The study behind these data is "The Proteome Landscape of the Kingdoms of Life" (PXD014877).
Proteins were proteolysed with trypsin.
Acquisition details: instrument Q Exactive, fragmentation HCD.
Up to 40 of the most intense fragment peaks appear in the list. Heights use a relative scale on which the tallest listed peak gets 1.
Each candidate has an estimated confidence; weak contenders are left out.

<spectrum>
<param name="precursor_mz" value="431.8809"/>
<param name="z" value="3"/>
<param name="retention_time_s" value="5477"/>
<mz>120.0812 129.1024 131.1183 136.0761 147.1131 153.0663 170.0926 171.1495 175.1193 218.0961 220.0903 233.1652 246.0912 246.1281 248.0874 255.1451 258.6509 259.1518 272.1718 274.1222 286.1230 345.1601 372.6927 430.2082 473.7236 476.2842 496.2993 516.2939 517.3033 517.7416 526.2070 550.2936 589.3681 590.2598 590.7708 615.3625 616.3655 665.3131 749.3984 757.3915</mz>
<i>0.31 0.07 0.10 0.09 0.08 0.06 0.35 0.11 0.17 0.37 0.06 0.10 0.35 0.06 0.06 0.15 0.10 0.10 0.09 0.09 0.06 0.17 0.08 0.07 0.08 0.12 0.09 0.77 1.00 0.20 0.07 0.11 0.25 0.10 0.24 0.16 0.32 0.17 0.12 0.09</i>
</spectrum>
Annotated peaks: 175.12 (y1), 550.29 (y4), 372.69 (y5²⁺), 430.21 (y6²⁺), 473.72 (y7²⁺), 345.16 (y8³⁺), 590.77 (y9²⁺), 233.17 (a2), 120.08 (immonium F)
Interpretation: IFSSDH(+57.02)DIFR (75%)
Measured neutral mass: 1292.621 Da